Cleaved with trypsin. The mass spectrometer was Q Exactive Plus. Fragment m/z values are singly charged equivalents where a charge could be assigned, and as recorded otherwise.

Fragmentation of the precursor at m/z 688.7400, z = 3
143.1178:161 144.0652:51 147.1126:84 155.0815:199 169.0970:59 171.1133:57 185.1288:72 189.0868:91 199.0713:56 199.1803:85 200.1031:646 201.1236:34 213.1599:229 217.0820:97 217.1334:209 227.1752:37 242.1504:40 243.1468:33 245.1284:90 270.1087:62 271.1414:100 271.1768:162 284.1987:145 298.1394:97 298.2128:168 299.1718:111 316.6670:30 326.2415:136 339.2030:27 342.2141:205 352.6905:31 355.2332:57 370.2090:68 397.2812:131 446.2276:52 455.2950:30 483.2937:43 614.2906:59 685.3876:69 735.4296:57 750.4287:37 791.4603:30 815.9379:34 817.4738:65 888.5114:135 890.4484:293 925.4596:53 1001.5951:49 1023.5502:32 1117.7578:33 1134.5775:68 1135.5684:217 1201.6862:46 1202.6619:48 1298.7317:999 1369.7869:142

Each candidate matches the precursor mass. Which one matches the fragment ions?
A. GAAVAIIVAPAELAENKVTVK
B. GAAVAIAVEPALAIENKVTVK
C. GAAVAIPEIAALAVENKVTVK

Option A. The counts of b and y ions that match are 13 for A, 8 for B and 7 for C.

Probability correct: 0.99
Interpreted peaks: 147.1126 = y1 | 817.4738 = y7 | 888.5114 = y8 | 1001.5951 = y9 | 1201.6862 = y11 | 1298.7317 = y12 | 1369.7869 = y13 | 685.3876 = y13++ | 791.4603 = y15++ | 200.1031 = b3 | 299.1718 = b4 | 370.2090 = b5 | 483.2937 = b6 | 271.1768 = a4 | 342.2141 = a5 | 455.2950 = a6 | 242.1504 = int AAV | 284.1987 = int VAI | 298.1394 = int PAE | 298.2128 = int AII | 326.2415 = int IIV | 339.2030 = int VAPA | 355.2332 = int AVAI | 397.2812 = int VAII